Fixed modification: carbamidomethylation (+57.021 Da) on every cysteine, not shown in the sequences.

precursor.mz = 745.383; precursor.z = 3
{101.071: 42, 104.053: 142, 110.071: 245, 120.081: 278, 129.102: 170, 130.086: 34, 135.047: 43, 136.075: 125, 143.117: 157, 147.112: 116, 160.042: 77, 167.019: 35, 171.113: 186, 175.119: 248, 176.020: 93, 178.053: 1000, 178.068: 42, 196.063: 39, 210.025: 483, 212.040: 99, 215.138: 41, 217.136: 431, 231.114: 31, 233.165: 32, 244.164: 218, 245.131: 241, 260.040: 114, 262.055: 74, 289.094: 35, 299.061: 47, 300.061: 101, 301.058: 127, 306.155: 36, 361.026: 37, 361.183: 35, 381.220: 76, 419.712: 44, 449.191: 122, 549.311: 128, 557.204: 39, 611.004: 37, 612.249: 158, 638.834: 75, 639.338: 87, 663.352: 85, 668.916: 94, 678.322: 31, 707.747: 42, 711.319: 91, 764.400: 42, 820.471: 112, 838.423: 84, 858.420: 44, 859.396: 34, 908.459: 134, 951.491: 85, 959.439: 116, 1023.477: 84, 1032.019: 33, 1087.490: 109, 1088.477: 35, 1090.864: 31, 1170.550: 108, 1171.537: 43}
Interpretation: MLINQHTLIFDGSTNPAHPK
Confidence: 99%
Mods: none
Calculated mass: 2233.1314 Da
Intensity explained: 38%
Peak labels:
{101.071: 42 immonium Q, 104.053: 142 immonium M, 110.071: 245 immonium H, 120.081: 278 immonium F, 129.102: 170 y1-H2O, 130.086: 34 y1-NH3, 135.047: 43 ?, 136.075: 125 ?, 143.117: 157 ?, 147.112: 116 y1, 160.042: 77 ?, 167.019: 35 ?, 171.113: 186 ?, 175.119: 248 ?, 176.020: 93 ?, 178.053: 1000 ?, 178.068: 42 ?, 196.063: 39 ?, 210.025: 483 ?, 212.040: 99 ?, 215.138: 41 ?, 217.136: 431 a2, 231.114: 31 ?, 233.165: 32 ?, 244.164: 218 y2, 245.131: 241 b2, 260.040: 114 ?, 262.055: 74 ?, 289.094: 35 ?, 299.061: 47 ?, 300.061: 101 ?, 301.058: 127 ?, 306.155: 36 internal-PAH, 361.026: 37 ?, 361.183: 35 ?, 381.220: 76 y3, 419.712: 44 b7^2, 449.191: 122 ?, 549.311: 128 y5, 557.204: 39 ?, 611.004: 37 ?, 612.249: 158 ?, 638.834: 75 ?, 639.338: 87 ?, 663.352: 85 y6, 668.916: 94 ?, 678.322: 31 ?, 707.747: 42 ?, 711.319: 91 ?, 764.400: 42 y7, 820.471: 112 ?, 838.423: 84 b7, 858.420: 44 ?, 859.396: 34 ?, 908.459: 134 y9, 951.491: 85 b8, 959.439: 116 ?, 1023.477: 84 y10, 1032.019: 33 ?, 1087.490: 109 ?, 1088.477: 35 ?, 1090.864: 31 ?, 1170.550: 108 y11, 1171.537: 43 ?}

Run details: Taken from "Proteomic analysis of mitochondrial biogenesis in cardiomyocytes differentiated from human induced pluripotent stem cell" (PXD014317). Species listed for the study: Homo sapiens and Mus musculus. Experimental condition: material: heart; time: adult (90 days); extract: mitochondria-enriched protein extract. Protease: trypsin. The data come from Q Exactive.